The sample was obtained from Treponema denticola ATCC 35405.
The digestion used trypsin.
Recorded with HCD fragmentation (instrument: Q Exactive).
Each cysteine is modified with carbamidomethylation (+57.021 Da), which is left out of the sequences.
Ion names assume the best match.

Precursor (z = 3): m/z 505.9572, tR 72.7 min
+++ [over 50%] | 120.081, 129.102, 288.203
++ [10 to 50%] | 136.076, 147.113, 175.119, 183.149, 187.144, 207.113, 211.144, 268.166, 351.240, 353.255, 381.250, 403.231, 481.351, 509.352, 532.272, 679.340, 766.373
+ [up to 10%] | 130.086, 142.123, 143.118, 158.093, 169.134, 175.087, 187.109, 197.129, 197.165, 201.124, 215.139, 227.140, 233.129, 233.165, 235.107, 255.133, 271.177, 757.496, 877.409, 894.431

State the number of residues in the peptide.
13 residues.

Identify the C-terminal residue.
Arginine, i.e. R.

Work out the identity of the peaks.
imm. F 120.081 | y1-NH3 158.093 | y1 175.119 | IP-CO internal 183.149 | SF-CO internal 207.113 | IP internal 211.144 | SF internal 235.107 | PIG internal 268.166 | y2-NH3 271.177 | y2 288.203 | IPIG internal 381.250 | y3 403.231 | y4 532.272 | y5 679.340 | y6 766.373 | y7-NH3 877.409 | y7 894.431

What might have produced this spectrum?
KIPIGIQSFEDLR
Estimated probability: 99%

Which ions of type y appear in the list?
y1, y2, y3, y4, y5, y6 and y7.

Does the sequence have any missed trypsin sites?
The number of missed sites is 1: after K1.

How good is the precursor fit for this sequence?
The error is +2.7 ppm, given a calculated m/z of 505.9558.

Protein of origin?
AAA-ATPase-like domain-containing protein (TDE_0406, Q73QN7), residues 8 to 20.